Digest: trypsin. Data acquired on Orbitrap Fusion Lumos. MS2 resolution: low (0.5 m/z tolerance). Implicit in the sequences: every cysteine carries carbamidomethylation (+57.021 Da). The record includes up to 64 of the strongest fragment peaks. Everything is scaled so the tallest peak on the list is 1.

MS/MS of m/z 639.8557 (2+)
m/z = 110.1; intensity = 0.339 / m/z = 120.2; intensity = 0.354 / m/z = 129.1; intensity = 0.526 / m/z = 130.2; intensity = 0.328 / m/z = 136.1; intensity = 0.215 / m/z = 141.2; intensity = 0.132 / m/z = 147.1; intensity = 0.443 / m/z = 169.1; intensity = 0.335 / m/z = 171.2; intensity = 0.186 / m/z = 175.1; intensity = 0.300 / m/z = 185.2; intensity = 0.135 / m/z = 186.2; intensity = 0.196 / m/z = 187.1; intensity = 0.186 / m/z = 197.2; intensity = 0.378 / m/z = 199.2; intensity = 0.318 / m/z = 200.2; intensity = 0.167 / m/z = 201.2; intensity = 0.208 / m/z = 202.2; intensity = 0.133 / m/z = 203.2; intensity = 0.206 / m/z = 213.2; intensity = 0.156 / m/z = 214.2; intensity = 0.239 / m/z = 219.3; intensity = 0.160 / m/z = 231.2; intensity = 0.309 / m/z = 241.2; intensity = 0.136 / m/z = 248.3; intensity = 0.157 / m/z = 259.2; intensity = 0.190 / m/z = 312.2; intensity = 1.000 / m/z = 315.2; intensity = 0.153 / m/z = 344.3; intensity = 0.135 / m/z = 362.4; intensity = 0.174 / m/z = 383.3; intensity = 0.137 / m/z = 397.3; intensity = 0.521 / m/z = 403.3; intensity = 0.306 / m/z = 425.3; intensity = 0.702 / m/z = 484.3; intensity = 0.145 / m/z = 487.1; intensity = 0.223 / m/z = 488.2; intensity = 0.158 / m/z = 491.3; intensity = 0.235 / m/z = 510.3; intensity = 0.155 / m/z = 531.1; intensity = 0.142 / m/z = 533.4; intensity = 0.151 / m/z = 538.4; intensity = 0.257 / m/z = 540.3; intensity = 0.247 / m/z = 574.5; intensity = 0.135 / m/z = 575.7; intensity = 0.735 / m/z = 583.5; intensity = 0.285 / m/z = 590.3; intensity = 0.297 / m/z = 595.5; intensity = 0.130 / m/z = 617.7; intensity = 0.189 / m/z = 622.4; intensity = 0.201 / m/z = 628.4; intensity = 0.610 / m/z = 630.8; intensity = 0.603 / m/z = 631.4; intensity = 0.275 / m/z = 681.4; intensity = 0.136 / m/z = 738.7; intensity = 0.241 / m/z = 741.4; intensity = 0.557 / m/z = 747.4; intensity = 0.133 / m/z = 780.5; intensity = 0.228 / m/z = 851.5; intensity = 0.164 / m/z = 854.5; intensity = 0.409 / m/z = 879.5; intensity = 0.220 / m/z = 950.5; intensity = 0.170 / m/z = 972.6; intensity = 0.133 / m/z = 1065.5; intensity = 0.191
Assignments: 147.1 [y1], 362.4 [y4], 491.3 [y5], 628.4 [y6], 741.4 [y7], 854.5 [y8], 197.2 [b2], 312.2 [b3], 425.3 [b4], 538.4 [b5], 129.1 [y1-H2O], 201.2 [y2-NH3], 344.3 [y4-H2O], 169.1 [a2], 397.3 [a4], 510.3 [a5], 630.8 [parent-H2O^2], 110.1 [immonium H]
Candidates, best first:
1. (+26)-LGDLLIHEGSAK 0.75
2. another sequence or form 0.25
Measured neutral mass: 1277.697 Da